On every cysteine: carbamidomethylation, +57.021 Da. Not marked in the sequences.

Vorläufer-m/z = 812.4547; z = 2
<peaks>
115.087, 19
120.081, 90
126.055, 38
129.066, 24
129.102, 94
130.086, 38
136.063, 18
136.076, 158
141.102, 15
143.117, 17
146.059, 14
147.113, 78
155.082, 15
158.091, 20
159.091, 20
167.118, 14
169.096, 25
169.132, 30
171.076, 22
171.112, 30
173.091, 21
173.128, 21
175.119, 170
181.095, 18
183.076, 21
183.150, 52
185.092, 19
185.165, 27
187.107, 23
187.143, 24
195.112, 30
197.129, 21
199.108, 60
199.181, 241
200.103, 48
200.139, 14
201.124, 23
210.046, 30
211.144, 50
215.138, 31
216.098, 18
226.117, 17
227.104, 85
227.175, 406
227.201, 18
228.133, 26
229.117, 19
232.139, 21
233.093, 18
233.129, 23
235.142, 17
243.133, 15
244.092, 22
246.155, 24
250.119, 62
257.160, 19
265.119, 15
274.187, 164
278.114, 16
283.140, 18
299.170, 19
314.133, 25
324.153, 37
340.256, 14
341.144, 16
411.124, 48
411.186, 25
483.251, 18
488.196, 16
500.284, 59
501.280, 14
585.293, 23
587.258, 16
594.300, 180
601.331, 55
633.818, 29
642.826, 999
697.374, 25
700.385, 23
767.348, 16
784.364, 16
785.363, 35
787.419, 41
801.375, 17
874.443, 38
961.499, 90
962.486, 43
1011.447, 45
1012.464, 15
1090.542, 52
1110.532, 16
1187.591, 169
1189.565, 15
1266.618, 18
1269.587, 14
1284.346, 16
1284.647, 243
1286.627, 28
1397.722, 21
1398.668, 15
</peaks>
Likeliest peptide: IIIPPESSSVTPEVR (0.99)
Mods: none
Bonds covered: 10 of 14
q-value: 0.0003
Source protein: IntraMembrane Protease (IMPAS) family (imp-3, A0A0K3AUD2)
Location: 200-214
Peak assignments:
642.83	y12++
227.18	b2
1284.65	y12
199.18	a2
594.30	y11++
175.12	y1
1187.59	y11
274.19	y2
961.50	y9
227.10	internal-PE
199.11	internal-TP
500.28	y4
601.33	y5
183.15	internal-IP-CO
1090.54	y10
211.14	internal-IP
787.42	y7
324.15	internal-PPE
171.11	internal-TP-CO
195.11	internal-PP
633.82	y12-H2O++
314.13	internal-PES
411.19	internal-PPES
169.10	internal-SV-H2O
201.12	internal-VT
585.29	y11-H2O++
187.11	internal-SV
1397.72	y13
173.13	internal-VT-CO
158.09	y1-NH3
229.12	internal-EV
257.16	y2-NH3
181.10	internal-TP-H2O
1266.62	y12-H2O
483.25	y4-NH3
488.20	internal-PESSS
167.12	internal-PP-CO
340.26	b3

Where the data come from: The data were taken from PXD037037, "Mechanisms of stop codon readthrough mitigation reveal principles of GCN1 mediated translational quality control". Organisms in this study: Caenorhabditis elegans and Homo sapiens. Digestion was done with trypsin. Instrument: Q Exactive HF; fragmentation: HCD.